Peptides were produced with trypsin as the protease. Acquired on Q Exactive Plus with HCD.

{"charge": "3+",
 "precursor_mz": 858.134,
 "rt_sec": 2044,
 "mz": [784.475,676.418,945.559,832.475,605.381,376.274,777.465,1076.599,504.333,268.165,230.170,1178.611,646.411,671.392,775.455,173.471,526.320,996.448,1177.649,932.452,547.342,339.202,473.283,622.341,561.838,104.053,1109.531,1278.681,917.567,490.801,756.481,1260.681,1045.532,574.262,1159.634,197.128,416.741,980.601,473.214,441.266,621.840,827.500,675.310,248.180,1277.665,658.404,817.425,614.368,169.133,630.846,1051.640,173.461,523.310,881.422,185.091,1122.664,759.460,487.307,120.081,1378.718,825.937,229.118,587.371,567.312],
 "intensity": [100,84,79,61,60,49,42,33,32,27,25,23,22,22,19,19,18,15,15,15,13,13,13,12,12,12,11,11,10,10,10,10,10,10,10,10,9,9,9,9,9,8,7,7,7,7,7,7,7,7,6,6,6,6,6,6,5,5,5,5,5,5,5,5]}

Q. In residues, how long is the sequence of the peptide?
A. Peptide length = 20 residues.

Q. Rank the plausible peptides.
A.
- [TMT6plex]-VVADGIPVAAVELLDDDQM[Oxidation]K[TMT6plex], probability 99%

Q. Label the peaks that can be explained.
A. 104.053 -> imm M, 230.170 -> whole tag, 268.165 -> int GIP, 339.202 -> int PVAA, 376.274 -> y1, 523.310 -> y2, 567.312 -> int PVAAVE, 587.371 -> y3-CH4SO, 614.368 -> b4, 671.392 -> b5, 756.481 -> a6, 784.475 -> b6, 817.425 -> y5-CH4SO, 881.422 -> y5, 932.452 -> y6-CH4SO, 980.601 -> b8, 996.448 -> y6, 1045.532 -> y7-CH4SO, 1051.640 -> b9, 1109.531 -> y7, 1122.664 -> b10

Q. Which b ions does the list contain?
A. b4, b5, b6, b8, b9 and b10.

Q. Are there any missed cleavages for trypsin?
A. No missed sites.

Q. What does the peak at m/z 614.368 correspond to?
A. m/z 614.368 corresponds to b4, i.e. the first 4 residues (VVAD), charge 1+.

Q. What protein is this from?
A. D-lactate dehydrogenase (cytochrome) (CTHT_0073400, G0SHU4, Chaetomium thermophilum), residues 380 to 399.